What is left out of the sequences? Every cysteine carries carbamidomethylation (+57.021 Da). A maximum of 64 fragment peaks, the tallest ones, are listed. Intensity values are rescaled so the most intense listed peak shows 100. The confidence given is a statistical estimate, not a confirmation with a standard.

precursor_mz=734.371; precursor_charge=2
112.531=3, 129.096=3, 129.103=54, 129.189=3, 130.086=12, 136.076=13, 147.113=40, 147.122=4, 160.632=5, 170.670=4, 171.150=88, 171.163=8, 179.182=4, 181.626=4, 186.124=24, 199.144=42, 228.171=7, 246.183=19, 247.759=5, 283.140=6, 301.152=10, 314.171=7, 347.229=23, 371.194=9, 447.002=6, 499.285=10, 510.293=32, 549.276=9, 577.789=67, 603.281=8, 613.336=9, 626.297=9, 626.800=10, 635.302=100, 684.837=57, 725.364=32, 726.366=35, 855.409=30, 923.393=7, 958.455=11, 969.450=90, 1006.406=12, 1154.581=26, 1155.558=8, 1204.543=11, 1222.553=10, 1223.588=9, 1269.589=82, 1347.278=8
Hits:
- VVDGKNESEYTVK (prob. 99%)
Modifications: none
Calculated monoisotopic mass: 1466.7253 Da
Organism: Homo sapiens
Observed mass: 1466.727 Da
Order not fixed by the main ion series: S8-E9
Explained peaks:
112.531=3 = none, 129.096=3 = none, 129.103=54 = y(1)-H2O, 129.189=3 = none, 130.086=12 = y(1)-NH3, 136.076=13 = Y immonium, 147.113=40 = y(1), 147.122=4 = none, 160.632=5 = none, 170.670=4 = none, 171.150=88 = a(2), 171.163=8 = none, 179.182=4 = none, 181.626=4 = none, 186.124=24 = internal GK, 199.144=42 = b(2), 228.171=7 = y(2)-H2O, 246.183=19 = y(2), 247.759=5 = none, 283.140=6 = none, 301.152=10 = internal DGK, 314.171=7 = b(3), 347.229=23 = y(3), 371.194=9 = b(4), 447.002=6 = none, 499.285=10 = b(5), 510.293=32 = y(4), 549.276=9 = y(9)++, 577.789=67 = y(10)++, 603.281=8 = none, 613.336=9 = b(6), 626.297=9 = y(11)-H2O++, 626.800=10 = y(11)-H2O++ isotope, 635.302=100 = y(11)++, 684.837=57 = y(12)++, 725.364=32 = p-H2O++, 726.366=35 = y(6), 855.409=30 = y(7), 923.393=7 = none, 958.455=11 = b(9), 969.450=90 = y(8), 1006.406=12 = none, 1154.581=26 = y(10), 1155.558=8 = none, 1204.543=11 = b(11)-H2O, 1222.553=10 = b(11), 1223.588=9 = none, 1269.589=82 = y(11), 1347.278=8 = none

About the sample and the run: The sample derives from Homo sapiens. Frag. method: HCD.